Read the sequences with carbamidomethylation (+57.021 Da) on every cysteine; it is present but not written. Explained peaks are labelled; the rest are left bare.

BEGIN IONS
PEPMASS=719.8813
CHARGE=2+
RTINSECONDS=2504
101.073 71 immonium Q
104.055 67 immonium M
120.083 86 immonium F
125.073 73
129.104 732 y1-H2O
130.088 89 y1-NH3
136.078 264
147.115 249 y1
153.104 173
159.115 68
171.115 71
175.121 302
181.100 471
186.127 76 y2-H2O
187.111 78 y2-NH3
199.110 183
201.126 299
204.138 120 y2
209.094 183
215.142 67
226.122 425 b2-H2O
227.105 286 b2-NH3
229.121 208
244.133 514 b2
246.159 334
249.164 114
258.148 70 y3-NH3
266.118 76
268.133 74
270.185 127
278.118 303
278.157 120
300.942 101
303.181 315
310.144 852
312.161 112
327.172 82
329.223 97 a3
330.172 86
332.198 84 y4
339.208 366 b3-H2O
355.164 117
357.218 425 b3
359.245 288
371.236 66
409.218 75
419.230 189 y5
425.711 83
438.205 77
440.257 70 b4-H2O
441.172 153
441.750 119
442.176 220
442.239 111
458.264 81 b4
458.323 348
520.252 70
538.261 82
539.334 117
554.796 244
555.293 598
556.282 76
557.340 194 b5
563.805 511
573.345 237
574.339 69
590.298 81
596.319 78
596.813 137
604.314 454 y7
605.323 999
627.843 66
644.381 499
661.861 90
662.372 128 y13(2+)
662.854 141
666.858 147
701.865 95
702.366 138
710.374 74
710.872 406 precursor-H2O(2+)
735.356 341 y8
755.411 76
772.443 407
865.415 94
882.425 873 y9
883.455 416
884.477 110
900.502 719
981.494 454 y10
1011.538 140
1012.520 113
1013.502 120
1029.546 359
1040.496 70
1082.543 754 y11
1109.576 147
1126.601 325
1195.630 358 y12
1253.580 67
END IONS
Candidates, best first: {"DKLTVFMGQSGAGK": 0.99}
Mods: none
Chemical formula: C62H103N17O20S
Calculated monoisotopic mass: 1437.7286 Da
Precursor mass error: +13.5 ppm
Matched intensity: 36%
Bond coverage: 11 of 13
From protein: Small ribosomal subunit biogenesis GTPase RsgA (rsgA, A0AAW8RBS1)
Neutral mass: 1437.748 Da

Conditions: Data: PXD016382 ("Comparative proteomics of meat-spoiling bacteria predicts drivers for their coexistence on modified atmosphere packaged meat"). Conditions of this sample: material: bacterial cells; medium: meat simulation medium; time: exponential growth phase. Proteins were proteolysed with trypsin. Instrument used: Q Exactive HF-X. Fragmentation used: HCD.